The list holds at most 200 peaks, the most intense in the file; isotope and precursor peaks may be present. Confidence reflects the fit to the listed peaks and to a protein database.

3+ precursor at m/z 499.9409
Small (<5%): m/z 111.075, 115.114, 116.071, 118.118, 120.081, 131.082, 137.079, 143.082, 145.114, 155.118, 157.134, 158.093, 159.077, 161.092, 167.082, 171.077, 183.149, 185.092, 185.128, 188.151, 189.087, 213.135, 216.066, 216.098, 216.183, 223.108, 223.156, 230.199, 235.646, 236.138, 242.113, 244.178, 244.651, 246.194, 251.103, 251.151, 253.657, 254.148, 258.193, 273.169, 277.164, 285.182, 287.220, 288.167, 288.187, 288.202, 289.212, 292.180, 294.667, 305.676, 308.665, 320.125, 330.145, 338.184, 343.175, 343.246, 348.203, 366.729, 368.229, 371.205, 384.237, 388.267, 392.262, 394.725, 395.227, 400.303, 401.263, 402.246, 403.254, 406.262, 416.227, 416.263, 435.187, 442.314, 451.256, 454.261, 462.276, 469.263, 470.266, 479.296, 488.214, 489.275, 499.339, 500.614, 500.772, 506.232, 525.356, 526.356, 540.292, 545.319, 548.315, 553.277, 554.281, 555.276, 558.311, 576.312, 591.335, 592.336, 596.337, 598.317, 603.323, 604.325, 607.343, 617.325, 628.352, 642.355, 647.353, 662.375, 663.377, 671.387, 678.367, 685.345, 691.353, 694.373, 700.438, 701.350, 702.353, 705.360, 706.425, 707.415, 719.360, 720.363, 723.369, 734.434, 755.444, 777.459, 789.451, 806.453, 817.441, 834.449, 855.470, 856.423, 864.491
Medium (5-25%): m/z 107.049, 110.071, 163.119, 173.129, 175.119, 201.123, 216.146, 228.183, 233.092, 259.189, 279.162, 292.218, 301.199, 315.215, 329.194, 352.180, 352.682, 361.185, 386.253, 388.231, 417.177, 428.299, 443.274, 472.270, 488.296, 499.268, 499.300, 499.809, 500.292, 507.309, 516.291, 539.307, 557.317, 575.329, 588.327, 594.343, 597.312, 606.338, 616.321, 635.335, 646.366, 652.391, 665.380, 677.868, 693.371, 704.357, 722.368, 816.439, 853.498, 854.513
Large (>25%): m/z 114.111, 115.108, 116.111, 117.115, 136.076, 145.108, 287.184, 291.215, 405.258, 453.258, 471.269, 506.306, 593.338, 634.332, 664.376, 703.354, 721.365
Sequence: (itraq4)-AAPSYSLASTNK(itraq4)
Certainty: 99%
Alternatives: none found
Mods: an iTRAQ 4-plex tag on the N-terminus and an iTRAQ 4-plex tag on K12
Error: -4.6 ppm
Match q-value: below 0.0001
Protein: Protein CIMAP1C (CIMAP1C, Q810P2)
Residues the ladder does not order: none
Identified fragments: 114.11 is reporter, 115.11 is reporter, 115.11 is reporter, 116.11 is reporter, 117.12 is reporter, 118.12 is reporter iso1, 131.08 is int(AS-CO), 136.08 is imm(Y), 137.08 is imm(Y) iso1, 145.11 is intact tag, 157.13 is int(LA-CO), 159.08 is int(AS), 161.09 is int(ST-CO), 167.08 is int(PS-H2O), 171.08 is int(ST-H2O), 173.13 is int(SL-CO), 185.09 is int(PS), 185.13 is int(LA), 188.15 is a1, 189.09 is int(ST), 201.12 is int(SL), 216.10 is int(TN), 216.15 is b1, 223.11 is int(SY-CO), 233.09 is int(SY-H2O), 244.65 is y3-H2O++, 251.10 is int(SY), 253.66 is y3++, 259.19 is a2, 287.18 is b2, 288.17 is y4-H2O++, 288.19 is b2 iso1, 291.22 is y1, 292.22 is y1 iso1, 384.24 is b3, 388.23 is y2-NH3, 405.26 is y2, 406.26 is y2 iso1, 435.19 is int(PSYS), 443.27 is a4, 453.26 is b4-H2O, 454.26 is b4-H2O iso1, 471.27 is b4, 472.27 is b4 iso1, 488.30 is y3-H2O, 489.28 is y3-NH3, 506.31 is y3, 507.31 is y3 iso1, 575.33 is y4-H2O, 576.31 is y4-NH3, 593.34 is y4, 594.34 is y4 iso1, 606.34 is a5, 607.34 is a5 iso1, 616.32 is b5-H2O, 617.33 is b5-H2O iso1, 634.33 is b5, 635.34 is b5 iso1, 646.37 is y5-H2O, 647.35 is y5-NH3, 664.38 is y5, 665.38 is y5 iso1, 693.37 is a6, 694.37 is a6 iso1, 703.35 is b6-H2O, 704.36 is b6-H2O iso1, 705.36 is b6-H2O iso2, 721.37 is b6, 722.37 is b6 iso1, 723.37 is b6 iso2, 777.46 is y6, 806.45 is a7, 816.44 is b7-H2O, 817.44 is b7-H2O iso1, 834.45 is b7, 864.49 is y7

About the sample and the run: The sample under study is from Mus musculus. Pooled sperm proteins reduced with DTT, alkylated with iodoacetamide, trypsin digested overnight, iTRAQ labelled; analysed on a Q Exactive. Proteins were proteolysed with trypsin. Spectra from Q Exactive.